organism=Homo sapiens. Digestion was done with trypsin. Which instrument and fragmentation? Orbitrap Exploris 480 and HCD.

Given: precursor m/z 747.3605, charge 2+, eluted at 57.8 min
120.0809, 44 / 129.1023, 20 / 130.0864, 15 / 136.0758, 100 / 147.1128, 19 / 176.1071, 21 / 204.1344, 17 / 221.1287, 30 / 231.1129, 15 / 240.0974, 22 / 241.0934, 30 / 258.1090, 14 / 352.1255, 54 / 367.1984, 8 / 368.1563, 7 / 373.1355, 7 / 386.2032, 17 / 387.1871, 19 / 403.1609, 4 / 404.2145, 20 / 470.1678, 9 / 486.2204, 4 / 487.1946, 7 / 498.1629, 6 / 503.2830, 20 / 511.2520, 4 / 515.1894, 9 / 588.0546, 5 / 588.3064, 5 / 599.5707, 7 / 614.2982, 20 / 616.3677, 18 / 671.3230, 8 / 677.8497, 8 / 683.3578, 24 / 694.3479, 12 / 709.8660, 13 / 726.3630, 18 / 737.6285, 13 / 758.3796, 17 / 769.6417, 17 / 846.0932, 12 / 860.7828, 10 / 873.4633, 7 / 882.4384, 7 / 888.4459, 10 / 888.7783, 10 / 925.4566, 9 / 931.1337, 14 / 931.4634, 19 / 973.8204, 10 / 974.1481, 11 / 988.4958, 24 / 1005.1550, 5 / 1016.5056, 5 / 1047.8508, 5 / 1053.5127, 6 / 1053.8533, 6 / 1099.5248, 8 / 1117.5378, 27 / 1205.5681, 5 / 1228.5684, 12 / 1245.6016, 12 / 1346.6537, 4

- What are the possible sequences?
  * FTQEDEQLVQEK (0.99)

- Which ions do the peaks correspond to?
  y1 147.1128
y3 404.2145
y4 503.2830
y5 616.3677
y7 873.4633
y8 988.4958
y9 1117.5378
y10 1245.6016
y11 1346.6537
y1-H2O 129.1023
y1-NH3 130.0864
y3-H2O 386.2032
y3-NH3 387.1871
y9-H2O 1099.5248
y10-NH3 1228.5684
y10-H2O^2 614.2982
b2-H2O 231.1129
a2 221.1287
internal QED 373.1355
internal DEQL 486.2204
imm F 120.0809

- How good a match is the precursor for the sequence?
  Since the calculated m/z is 747.3596, the error works out to +1.3 ppm.

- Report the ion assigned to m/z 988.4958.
  Identity of m/z 988.4958: y8 - the last 8 residues (DEQLVQEK), charge 1+.

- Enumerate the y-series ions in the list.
  y1, y3, y4, y5, y7, y8, y9, y10 and y11.